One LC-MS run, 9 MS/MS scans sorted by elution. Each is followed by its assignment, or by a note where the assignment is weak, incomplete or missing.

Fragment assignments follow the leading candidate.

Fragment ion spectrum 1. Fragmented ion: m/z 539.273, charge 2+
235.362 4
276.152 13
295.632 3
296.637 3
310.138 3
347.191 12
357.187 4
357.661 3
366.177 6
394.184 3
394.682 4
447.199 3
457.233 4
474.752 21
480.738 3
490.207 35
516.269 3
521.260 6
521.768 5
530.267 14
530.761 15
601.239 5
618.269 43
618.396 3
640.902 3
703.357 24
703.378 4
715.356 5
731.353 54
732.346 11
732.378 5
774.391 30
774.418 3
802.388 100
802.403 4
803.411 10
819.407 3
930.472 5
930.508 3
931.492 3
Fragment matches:
276.152 → y2
347.191 → y3
357.661 → b6-NH3 2+
366.177 → b6 2+
457.233 → b8-NH3 2+
490.207 → b4
530.267 → precursor-H2O 2+
530.761 → precursor-NH3 2+
601.239 → b5-NH3
618.269 → b5
703.357 → y6
731.353 → b6
774.391 → a7
802.388 → b7
930.472 → b8
Leading candidate: SRMDQLAKE (confident, 99%)

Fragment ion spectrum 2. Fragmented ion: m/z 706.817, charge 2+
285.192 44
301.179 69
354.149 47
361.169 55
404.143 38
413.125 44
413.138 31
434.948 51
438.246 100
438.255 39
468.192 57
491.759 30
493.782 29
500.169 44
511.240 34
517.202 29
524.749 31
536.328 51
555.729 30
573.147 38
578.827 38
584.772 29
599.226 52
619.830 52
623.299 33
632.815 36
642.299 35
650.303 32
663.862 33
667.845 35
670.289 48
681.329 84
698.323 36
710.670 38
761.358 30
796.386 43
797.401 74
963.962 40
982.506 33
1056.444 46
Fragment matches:
413.125 → b4-H2O
438.246 → y4
491.759 → y10 2+
500.169 → b5-H2O
599.226 → b6-H2O
642.299 → y13 2+
796.386 → y8
982.506 → y10
Leading candidate: [Acetyl]-SEGDSVGDSVHGKP (fairly confident, 90%)

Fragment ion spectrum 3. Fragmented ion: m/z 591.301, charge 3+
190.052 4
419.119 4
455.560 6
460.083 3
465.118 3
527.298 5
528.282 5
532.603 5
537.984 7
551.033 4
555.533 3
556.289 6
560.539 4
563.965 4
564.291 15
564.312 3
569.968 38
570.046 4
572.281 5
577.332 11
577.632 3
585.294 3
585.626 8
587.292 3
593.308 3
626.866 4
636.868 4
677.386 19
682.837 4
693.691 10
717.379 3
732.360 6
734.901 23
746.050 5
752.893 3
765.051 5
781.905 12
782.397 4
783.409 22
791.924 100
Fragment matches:
190.052 → b1
419.119 → b3
528.282 → y13 3+
569.968 → precursor-CH4SO 3+
577.332 → y9 2+
585.294 → precursor-H2O 3+
585.626 → precursor-NH3 3+
626.866 → y10 2+
677.386 → y11 2+
734.901 → y12 2+
752.893 → b12-NH3 2+
783.409 → y6
791.924 → y13 2+
Leading candidate: [Acetyl]-M[Oxidation]NDTVTIRTRKFMT (tentative, 45%) or [Acetyl]-M[Oxidation]NDTVTLRTRKFMT (tentative, 45%)
The sequence fits with Ile and with Leu.

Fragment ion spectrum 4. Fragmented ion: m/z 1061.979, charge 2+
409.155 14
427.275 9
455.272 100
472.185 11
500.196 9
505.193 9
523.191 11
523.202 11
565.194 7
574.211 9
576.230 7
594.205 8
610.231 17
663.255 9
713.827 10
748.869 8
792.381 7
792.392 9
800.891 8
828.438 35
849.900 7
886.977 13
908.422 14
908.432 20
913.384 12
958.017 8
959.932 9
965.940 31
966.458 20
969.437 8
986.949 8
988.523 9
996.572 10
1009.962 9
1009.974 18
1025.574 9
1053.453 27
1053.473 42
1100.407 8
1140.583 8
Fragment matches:
409.155 → y4
427.275 → a4
455.272 → b4
505.193 → y5-H2O
523.202 → y5
610.231 → y6
663.255 → y7-H2O
792.381 → b15-NH3 2+
800.891 → b15 2+
828.438 → b7
908.432 → b17 2+
965.940 → b18 2+
969.437 → y18 2+
1053.473 → precursor-NH3 2+
Leading candidate: ANLRPFEPVDESSASNTDSS (fairly confident, 90%)

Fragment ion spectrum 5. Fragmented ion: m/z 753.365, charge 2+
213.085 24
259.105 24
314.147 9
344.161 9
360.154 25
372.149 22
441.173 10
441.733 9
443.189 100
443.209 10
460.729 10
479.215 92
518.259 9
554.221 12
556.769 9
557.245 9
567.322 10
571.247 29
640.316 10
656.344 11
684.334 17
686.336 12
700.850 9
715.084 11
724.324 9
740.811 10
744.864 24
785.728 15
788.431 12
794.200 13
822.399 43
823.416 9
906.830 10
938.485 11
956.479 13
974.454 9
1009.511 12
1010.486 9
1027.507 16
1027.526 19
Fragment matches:
259.105 → internal SGN
314.147 → internal NAQ
360.154 → internal PDF
372.149 → b4
443.189 → b5
479.215 → y4
554.221 → b6-NH3
571.247 → b6
684.334 → b7
724.324 → b8-NH3
822.399 → y8
956.479 → b10
1009.511 → b11-H2O
1010.486 → b11-NH3
1027.526 → b11
Leading candidate: [Acetyl]-ASGNAQIGKSAPDFT (fairly confident, 90%)

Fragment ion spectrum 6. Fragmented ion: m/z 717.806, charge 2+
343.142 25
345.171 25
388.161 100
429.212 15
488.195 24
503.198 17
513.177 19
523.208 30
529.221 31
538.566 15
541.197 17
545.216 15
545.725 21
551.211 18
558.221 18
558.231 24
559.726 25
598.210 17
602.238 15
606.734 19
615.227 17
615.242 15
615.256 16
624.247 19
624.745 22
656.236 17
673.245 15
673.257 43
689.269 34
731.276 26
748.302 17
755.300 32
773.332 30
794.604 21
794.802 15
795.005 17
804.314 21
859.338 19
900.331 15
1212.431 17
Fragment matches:
388.161 → b3
689.269 → b5
900.331 → b7-NH3
Leading candidate: SNWWDNNSNQVA (tentative, 60%)

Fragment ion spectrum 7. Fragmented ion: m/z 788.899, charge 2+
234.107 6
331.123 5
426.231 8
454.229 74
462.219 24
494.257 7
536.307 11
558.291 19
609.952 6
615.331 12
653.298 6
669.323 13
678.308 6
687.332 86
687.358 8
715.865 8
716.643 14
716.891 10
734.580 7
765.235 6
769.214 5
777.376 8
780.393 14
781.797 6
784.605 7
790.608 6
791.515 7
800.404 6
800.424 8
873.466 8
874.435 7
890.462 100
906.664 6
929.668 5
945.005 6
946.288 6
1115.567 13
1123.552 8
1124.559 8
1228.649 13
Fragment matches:
234.107 → y2
331.123 → y3-H2O
426.231 → a4
454.229 → b4
462.219 → y4
669.323 → y6-H2O
678.308 → internal PEQPPE
687.332 → y6
777.376 → b7
780.393 → precursor-NH3 2+
800.424 → y7
890.462 → b8
1115.567 → b10
1123.552 → y10
1124.559 → y10 isotope
1228.649 → b11
Leading candidate: VPEQPPELPQLDSQ (fairly confident, 90%)

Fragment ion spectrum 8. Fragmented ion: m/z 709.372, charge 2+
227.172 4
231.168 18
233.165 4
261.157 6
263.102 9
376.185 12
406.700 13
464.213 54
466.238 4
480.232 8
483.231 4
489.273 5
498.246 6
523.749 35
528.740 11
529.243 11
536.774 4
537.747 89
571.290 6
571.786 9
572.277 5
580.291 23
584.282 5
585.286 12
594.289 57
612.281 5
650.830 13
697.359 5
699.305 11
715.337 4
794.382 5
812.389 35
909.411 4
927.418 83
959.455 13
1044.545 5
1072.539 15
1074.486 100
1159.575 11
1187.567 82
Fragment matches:
231.168 → y2
233.165 → internal FL-CO
261.157 → internal FL
263.102 → internal DF
376.185 → internal LDF
406.700 → b7 2+
464.213 → b8 2+
483.231 → b4
489.273 → internal LDFL
528.740 → b9-H2O 2+
529.243 → b9-H2O 2+ isotope
537.747 → b9 2+
584.282 → internal PNRES
585.286 → b10-H2O 2+
594.289 → b10 2+
650.830 → b11 2+
697.359 → internal PNRESL
699.305 → b6
794.382 → b7-H2O
812.389 → b7
909.411 → b8-H2O
927.418 → b8
1074.486 → b9
1159.575 → a10
1187.567 → b10
Leading candidate: DPNRESLDFLLV (confident, 99%)

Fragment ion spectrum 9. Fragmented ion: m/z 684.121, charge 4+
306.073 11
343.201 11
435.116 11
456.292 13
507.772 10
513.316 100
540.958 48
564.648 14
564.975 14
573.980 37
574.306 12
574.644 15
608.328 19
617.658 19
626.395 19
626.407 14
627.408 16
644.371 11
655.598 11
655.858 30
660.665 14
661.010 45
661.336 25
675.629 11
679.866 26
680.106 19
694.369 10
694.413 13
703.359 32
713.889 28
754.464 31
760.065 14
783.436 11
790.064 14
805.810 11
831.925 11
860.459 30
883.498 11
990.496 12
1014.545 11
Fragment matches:
456.292 → y4
507.772 → y9 2+
513.316 → y5
540.958 → b14 3+
573.980 → b15 3+
617.658 → b16 3+
626.395 → y6
644.371 → y17 3+
660.665 → b17 3+
679.866 → precursor-NH3 4+
703.359 → b18 3+
713.889 → b12 2+
754.464 → y7
760.065 → b20 3+
860.459 → b15 2+
883.498 → y8
990.496 → b17 2+
1014.545 → y9
Leading candidate: DRVSETDIQRLLHGVMEQLGIARP (fairly confident, 90%)

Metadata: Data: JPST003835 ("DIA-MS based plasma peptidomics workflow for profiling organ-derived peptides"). Taxon: Mus musculus. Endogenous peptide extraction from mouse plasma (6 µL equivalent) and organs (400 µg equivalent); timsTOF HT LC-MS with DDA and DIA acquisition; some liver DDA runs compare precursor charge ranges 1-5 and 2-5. Sample conditions: material: pancreas; extract: endogenous peptide extract. The workflow contained no protease digestion step. The peptides were measured on timsTOF HT.